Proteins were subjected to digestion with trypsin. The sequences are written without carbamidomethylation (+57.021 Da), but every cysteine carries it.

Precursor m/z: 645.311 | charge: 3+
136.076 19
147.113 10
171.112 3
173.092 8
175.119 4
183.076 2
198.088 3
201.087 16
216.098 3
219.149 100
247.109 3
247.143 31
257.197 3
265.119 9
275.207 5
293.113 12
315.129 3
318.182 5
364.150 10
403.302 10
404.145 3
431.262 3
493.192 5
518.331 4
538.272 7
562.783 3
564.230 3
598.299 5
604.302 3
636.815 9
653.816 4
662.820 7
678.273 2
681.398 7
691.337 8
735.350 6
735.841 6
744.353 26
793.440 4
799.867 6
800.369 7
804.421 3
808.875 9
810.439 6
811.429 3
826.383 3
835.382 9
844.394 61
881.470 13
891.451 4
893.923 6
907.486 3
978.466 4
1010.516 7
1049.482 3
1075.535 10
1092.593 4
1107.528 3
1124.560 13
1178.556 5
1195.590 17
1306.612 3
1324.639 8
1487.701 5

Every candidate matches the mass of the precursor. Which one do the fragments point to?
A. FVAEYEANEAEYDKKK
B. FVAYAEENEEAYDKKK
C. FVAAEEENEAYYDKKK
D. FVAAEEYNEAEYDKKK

A
Matches among the b and y ions: 21 for A, 14 for B, 10 for C and 15 for D.

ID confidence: 99%
What each peak is: a2 = 219.149, y14++ = 844.394, b2 = 247.143, y12++ = 744.353, immonium Y = 136.076, y10 = 1195.590, int AE = 201.087, y9 = 1124.560, y7 = 881.470, int EY = 293.113, y3 = 403.302, int AEY = 364.150, y1 = 147.113, y14-H2O++ = 835.382, int EY-CO = 265.119, y13++ = 808.875, y11 = 1324.639, int AE-CO = 173.092, y8 = 1010.516, y13-NH3++ = 800.369, y11++ = 662.820, y5 = 681.398, y6 = 810.439, y13-H2O++ = 799.867, y12-NH3++ = 735.841, y12-H2O++ = 735.350, y15++ = 893.923, y2 = 275.207, int AEYE = 493.192, b3 = 318.182, y10++ = 598.299, y10-NH3 = 1178.556, y12 = 1487.701, y4 = 518.331, y11-H2O++ = 653.816, y2-H2O = 257.197, int EAN = 315.129, y9-NH3 = 1107.528, y9++ = 562.783, y11-H2O = 1306.612, int VA = 171.112, int AE-H2O = 183.076